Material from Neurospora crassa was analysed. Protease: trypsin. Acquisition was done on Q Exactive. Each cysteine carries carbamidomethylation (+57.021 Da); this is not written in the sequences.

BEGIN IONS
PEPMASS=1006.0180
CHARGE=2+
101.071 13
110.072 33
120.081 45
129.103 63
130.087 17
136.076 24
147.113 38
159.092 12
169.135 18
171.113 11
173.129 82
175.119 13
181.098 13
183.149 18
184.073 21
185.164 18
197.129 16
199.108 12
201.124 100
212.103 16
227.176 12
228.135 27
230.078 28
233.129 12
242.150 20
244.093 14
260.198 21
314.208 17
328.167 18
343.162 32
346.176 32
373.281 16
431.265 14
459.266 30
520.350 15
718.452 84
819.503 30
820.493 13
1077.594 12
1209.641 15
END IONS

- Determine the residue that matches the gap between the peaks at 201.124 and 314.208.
  The interval measures 113.084 and matches leucine or isoleucine (L/I), residue mass 113.084.

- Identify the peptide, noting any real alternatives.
  SLLNDSTADQFTPTFILK (very strong)

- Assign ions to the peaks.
  147.113 is y1 +K, 260.198 is y2 +L, 373.281 is y3 +I, 520.350 is y4 +F, 718.452 is y6 +PT, 819.503 is y7 +T, 201.124 is b2 +SL, 314.208 is b3 +L, 129.103 is y1-18, 130.087 is y1-17, 1077.594 is y9-17, 173.129 is a2, 171.113 is internal-TP-28, 181.098 is internal-TP-18, 199.108 is internal-TP, 227.176 is internal-LL, 228.135 is internal-LN, 230.078 is internal-ND, 244.093 is internal-DQ, 328.167 is internal-FTP-18, 343.162 is internal-LND, 346.176 is internal-FTP, 101.071 is Imm-Q, 120.081 is Imm-F

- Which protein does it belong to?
  U3 small nucleolar RNA-associated protein 22 (NCU09437, Q7S1X8), residues 410 to 427.

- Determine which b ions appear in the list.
  b2 and b3.

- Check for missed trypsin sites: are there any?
  It has none.